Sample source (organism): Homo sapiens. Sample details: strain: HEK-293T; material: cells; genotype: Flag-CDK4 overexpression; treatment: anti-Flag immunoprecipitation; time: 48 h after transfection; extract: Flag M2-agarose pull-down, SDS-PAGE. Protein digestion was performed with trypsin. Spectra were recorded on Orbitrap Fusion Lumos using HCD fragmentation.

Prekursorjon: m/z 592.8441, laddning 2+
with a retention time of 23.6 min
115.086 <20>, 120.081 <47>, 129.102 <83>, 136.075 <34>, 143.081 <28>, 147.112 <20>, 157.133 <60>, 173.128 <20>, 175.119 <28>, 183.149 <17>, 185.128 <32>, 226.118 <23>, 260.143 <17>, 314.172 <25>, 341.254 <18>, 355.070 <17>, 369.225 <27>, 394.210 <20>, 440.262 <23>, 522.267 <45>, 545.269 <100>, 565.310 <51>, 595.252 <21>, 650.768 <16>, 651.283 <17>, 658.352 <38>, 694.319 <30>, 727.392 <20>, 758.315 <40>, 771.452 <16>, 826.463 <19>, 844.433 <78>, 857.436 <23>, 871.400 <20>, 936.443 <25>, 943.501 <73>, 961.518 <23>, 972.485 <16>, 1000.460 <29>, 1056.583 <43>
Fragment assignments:
175.119	y1
341.254	b3
545.269	y4
658.352	y5
844.433	y6
943.501	y7
1056.583	y8
Candidates:
* KLVWIPSE[+57.0215]R [fair]